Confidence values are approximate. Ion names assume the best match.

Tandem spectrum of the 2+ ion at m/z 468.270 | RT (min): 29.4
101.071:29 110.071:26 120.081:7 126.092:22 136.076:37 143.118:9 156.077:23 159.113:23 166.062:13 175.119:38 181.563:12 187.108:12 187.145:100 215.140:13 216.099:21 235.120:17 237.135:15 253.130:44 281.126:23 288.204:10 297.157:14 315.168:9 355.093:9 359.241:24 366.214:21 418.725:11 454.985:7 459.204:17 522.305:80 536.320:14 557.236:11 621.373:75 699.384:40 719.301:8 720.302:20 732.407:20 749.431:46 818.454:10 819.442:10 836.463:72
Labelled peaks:
101.07  imm. Q
136.08  imm. Y
159.11  a(2)
175.12  y(1)
187.11  b(2)
216.10  int. SQ
288.20  y(2)
297.16  b(3)-H2O
315.17  b(3)
359.24  y(3)
522.31  y(4)
621.37  y(5)
732.41  y(6)-NH3
749.43  y(6)
818.45  y(7)-H2O
819.44  y(7)-NH3
836.46  y(7)
Suggested sequence: VSQVYAIR (confident, 99%)
Elemental formula: C42H70N12O12
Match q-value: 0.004
Source protein: Small ribosomal subunit protein uS9A (RPS16A, P0CX51)
Location: 75-82
Taxon: Saccharomyces cerevisiae
Measured neutral mass: 934.525 Da
Specificity: one end was not made by the enzyme

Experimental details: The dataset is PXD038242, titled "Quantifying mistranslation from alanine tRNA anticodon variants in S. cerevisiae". The sample originates from Saccharomyces cerevisiae. Conditions of this sample: material: cells; medium: medium lacking leucine and uracil. Protein cleavage by trypsin. Instrument: Orbitrap Eclipse; fragmentation: HCD.